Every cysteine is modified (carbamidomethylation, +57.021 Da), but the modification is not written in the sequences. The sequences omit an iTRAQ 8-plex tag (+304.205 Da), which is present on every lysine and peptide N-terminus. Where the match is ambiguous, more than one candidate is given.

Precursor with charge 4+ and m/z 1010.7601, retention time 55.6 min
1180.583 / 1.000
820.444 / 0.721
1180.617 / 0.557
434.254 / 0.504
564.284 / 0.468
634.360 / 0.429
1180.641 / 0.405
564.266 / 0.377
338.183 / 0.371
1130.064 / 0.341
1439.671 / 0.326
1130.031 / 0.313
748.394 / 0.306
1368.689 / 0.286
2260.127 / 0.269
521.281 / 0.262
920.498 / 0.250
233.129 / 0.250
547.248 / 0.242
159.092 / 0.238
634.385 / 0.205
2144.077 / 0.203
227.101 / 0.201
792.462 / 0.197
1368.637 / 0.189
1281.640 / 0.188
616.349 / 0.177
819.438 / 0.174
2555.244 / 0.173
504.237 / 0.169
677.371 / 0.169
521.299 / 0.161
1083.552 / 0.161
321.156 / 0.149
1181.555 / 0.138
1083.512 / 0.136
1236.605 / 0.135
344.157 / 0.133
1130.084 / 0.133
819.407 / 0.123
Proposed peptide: ESLWPELDQLLRDEDDVNTVSTPYTAAIPEYR
Certainty: very high
Mods: only the fixed ones; Chemical formula: C172[13C]7H275N44[15N]O61; Theoretical neutral mass: 4039.0005 Da; Matched intensity: 61%; Bond coverage: 17 of 31; Residues the ladder does not order: P5-D15, V17-N18, T19-V20, P29-E30, Y31-R32
Peak labels:
m/z 159.092: imm W
m/z 227.101: internal-PE
m/z 321.156: y2-NH3
m/z 338.183: y2
m/z 434.254: b1
m/z 521.281: b2
m/z 547.248: y4-NH3
m/z 564.284: y4
m/z 616.349: b3-H2O
m/z 634.360: b3
m/z 677.371: y5
m/z 748.394: y6
m/z 792.462: a4
m/z 819.438: y7
m/z 820.444: b4
m/z 920.498: y8
m/z 1083.552: y9
m/z 1130.064: b16(2+)
m/z 1180.617: y10
m/z 1236.605: b18(2+)
m/z 1281.640: y11
m/z 1368.689: y12
m/z 2144.077: b15
m/z 2555.244: b19-H2O

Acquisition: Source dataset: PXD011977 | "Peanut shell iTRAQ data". The specimen is from Arachis hypogaea. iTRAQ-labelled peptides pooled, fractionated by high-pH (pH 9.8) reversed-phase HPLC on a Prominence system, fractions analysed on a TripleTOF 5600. The sample: run type: fraction series; material: shell; extract: high-pH reversed-phase peptide fraction; itraq channels: mixed treatment conditions. Protein digestion was performed with trypsin. Source instrument: TripleTOF 5600.